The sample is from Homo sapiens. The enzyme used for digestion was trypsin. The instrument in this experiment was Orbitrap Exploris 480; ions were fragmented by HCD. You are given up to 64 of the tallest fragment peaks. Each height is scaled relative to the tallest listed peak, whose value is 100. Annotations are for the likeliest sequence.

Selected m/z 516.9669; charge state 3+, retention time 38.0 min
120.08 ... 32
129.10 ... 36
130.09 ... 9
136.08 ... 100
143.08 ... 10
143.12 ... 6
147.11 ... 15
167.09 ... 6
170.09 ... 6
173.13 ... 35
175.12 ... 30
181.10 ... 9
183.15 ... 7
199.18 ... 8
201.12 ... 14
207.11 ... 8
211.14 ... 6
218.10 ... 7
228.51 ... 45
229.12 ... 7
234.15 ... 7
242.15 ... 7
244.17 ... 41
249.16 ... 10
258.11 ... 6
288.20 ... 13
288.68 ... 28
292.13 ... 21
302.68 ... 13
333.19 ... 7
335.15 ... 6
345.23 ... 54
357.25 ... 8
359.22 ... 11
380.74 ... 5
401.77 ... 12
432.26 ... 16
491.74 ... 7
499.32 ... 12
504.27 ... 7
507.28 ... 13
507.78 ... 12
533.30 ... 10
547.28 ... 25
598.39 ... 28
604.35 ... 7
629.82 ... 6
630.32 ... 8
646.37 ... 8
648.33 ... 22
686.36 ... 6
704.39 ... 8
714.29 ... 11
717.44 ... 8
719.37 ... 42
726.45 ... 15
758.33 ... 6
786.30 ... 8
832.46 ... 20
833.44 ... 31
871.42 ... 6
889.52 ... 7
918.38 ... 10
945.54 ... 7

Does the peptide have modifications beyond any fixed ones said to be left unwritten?
No modifications to list.

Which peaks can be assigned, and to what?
[(175.12, "y1+"), (333.19, "y3+"), (432.26, "y4+"), (547.28, "y5+"), (648.33, "y6+"), (719.37, "y7+"), (832.46, "y8+"), (945.54, "y9+"), (604.35, "b6+"), (302.68, "b6++"), (717.44, "b7+"), (359.22, "b7++"), (630.32, "y6-H2O+"), (167.09, "a2+")]

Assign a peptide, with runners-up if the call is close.
HGKAPILIATDVASR
Chance of being right: 99%

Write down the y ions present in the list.
y1, y3, y4, y5, y6, y7, y8 and y9.